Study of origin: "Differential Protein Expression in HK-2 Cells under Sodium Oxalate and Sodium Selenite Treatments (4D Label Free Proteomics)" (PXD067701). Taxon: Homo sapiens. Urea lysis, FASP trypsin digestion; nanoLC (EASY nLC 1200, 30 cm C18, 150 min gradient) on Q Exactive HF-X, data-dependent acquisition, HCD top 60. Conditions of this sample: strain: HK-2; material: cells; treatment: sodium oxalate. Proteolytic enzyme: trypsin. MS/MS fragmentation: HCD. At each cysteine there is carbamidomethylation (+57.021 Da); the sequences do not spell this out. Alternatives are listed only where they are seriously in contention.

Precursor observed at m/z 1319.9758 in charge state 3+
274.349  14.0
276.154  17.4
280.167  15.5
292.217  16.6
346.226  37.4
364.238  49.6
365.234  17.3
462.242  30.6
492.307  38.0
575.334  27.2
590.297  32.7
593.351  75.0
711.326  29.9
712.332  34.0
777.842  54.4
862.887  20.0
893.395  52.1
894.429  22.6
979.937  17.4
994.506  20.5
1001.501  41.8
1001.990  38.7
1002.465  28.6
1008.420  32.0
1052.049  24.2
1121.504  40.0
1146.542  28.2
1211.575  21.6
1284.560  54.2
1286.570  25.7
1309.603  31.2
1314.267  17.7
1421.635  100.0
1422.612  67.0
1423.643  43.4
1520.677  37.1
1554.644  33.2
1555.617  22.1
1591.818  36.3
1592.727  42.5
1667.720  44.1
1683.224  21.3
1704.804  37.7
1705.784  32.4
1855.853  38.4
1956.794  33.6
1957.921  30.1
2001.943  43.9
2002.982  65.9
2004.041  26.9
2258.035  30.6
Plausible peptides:
  HLIQTPSGCGEQ(deam)NMIGMTPTVIAVHYLDSTDQWEK (55%)
  HLIQTPSGCGEQN(deam)MIGMTPTVIAVHYLDSTDQWEK (40%)
Localization is not certain.
From protein: Complement C3 (C3, Q2UVX4) | Residues: 1001-1035 | Observed mass: 3956.906 Da
Peaks accounted for (first sequence):
| m/z | ion |
|---|---|
| 1421.635 | y(11) |
| 593.351 | b(5) |
| 777.842 | b(14)^2 |
| 1284.560 | y(10) |
| 893.395 | y(7) |
| 364.238 | b(3) |
| 1667.720 | b(15) |
| 1423.643 | b(13) |
| 1001.501 | y(17)^2 |
| 1121.504 | y(9) |
| 1704.804 | y(14) |
| 346.226 | b(3)-H2O |
| 1520.677 | y(12) |
| 1554.644 | b(14) |
| 590.297 | y(4) |
| 1008.420 | y(8) |
| 1309.603 | b(12) |
| 462.242 | y(3) |
| 711.326 | y(11)^2 |
| 575.334 | b(5)-H2O |
| 862.887 | b(16)^2 |
| 1314.267 | p-NH3^3 |
| 276.154 | y(2) |